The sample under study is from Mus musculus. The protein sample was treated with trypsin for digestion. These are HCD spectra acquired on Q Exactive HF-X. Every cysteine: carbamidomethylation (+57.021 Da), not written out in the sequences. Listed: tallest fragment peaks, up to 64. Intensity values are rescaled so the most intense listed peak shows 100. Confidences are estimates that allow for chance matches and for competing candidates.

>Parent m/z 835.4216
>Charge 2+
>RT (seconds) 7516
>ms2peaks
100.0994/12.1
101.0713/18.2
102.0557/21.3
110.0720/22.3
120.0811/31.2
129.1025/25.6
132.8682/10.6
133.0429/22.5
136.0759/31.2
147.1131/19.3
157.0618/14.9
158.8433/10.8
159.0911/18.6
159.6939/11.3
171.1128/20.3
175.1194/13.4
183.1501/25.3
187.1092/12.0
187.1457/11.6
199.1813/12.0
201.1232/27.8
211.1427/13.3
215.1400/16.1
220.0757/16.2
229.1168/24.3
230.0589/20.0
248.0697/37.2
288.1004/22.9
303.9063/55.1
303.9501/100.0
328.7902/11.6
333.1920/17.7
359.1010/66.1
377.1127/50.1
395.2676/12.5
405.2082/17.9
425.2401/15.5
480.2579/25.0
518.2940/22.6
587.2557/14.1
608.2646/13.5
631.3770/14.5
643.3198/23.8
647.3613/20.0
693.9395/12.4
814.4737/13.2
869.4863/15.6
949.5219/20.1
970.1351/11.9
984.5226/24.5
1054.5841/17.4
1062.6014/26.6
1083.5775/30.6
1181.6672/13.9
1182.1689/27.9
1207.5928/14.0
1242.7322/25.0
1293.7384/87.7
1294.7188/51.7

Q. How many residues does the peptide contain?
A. Peptide length = 13 residues.

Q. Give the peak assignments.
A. 147.1131 -> y1 | 333.1920 -> y2 | 480.2579 -> y3 | 643.3198 -> y4 | 869.4863 -> y6 | 984.5226 -> y7 | 1083.5775 -> y8 | 1293.7384 -> y10 | 647.3613 -> y10++ | 248.0697 -> b2 | 377.1127 -> b3 | 587.2557 -> b5 | 129.1025 -> y1-H2O | 230.0589 -> b2-H2O | 359.1010 -> b3-H2O | 133.0429 -> a1 | 220.0757 -> a2 | 183.1501 -> PL-CO internal | 201.1232 -> DL-CO internal | 211.1427 -> PL internal | 229.1168 -> DL internal | 425.2401 -> PLVD internal | 102.0557 -> E immonium | 120.0811 -> F immonium | 136.0759 -> Y immonium | 159.0911 -> W immonium

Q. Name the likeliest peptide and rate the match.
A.
#1 CSEPLVDLIYFWK (confidence 99%)

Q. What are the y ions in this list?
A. y1, y2, y3, y4, y6, y7, y8 and y10.

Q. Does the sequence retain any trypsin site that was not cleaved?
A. Missed sites: 0.